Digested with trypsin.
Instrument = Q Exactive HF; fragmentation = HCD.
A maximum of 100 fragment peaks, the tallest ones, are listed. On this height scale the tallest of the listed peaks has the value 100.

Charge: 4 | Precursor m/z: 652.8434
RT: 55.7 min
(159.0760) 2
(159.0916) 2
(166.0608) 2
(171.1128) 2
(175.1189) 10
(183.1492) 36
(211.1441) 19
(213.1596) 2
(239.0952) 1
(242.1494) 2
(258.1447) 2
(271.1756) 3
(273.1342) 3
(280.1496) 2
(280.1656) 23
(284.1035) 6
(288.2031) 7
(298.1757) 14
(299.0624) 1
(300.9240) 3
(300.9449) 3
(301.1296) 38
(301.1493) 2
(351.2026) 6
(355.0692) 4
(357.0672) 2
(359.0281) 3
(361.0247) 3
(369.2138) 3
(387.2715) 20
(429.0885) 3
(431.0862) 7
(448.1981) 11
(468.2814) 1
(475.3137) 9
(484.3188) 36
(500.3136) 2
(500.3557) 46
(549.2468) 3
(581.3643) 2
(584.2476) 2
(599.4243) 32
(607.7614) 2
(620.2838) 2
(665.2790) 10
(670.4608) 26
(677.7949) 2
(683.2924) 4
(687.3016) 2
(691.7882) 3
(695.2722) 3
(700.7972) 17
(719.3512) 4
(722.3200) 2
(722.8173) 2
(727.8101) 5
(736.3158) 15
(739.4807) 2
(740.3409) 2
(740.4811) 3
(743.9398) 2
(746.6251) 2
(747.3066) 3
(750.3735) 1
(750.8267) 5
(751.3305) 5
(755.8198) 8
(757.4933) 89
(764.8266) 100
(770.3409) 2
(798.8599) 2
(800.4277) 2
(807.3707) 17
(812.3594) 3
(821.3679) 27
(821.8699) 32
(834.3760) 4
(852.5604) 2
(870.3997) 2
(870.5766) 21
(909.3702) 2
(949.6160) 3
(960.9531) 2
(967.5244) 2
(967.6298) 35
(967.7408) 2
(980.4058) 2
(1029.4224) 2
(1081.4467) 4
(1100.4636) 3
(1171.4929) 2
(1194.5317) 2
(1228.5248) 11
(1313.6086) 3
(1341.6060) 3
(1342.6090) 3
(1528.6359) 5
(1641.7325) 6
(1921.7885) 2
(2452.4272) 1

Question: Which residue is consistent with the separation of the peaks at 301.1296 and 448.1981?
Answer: Here the gap is 147.0685, a match for phenylalanine (F) with its residue mass of 147.0684.

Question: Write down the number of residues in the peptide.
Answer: Peptide length = 24 residues.

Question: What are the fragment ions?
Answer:
ion	m/z
y1	175.1189
y2	288.2031
y3	387.2715
y4	500.3557
y5	599.4243
y6	670.4608
y7	757.4933
y8	870.5766
y9	967.6298
y9^2+	484.3188
b2	301.1296
b3	448.1981
b4	549.2468
b5	620.2838
b6	719.3512
b7	834.3760
b10^2+	607.7614
b11^2+	665.2790
b12^2+	700.7972
b13^2+	736.3158
b14	1528.6359
b14^2+	764.8266
b15	1641.7325
b15^2+	821.3679
y2-NH3	271.1756
y7-H2O	739.4807
y8-H2O	852.5604
y9-H2O	949.6160
y9-H2O^2+	475.3137
b12-H2O^2+	691.7882
b14-H2O^2+	755.8198
b15-H2O^2+	812.3594
b18-H2O^2+	960.9531
a2	273.1342
SA internal	159.0760
AV internal	171.1128
IP-CO internal	183.1492
IP internal	211.1441
VL internal	213.1596
AGI internal	242.1494
SAV internal	258.1447
PLS-H2O internal	280.1656
PLS internal	298.1757
PLSA internal	369.2138
PLSAV internal	468.2814
PLSAVL internal	581.3643
b15^2+ iso1	821.8699

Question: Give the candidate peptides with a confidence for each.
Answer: YHFTAVDEHNDAAGIPLSAVLVLR
Confidence in the match: 99%

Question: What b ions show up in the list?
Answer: b2, b3, b4, b5, b6, b7, b10, b11, b12, b13, b14 and b15.

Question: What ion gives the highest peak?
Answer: m/z: 764.8266 | Ion: b14^2+ | Description: the first 14 residues (YHFTAVDEHNDAAG), charge 2+

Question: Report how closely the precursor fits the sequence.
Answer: m/z calculated: 652.8434. Resulting error: 0.0 ppm.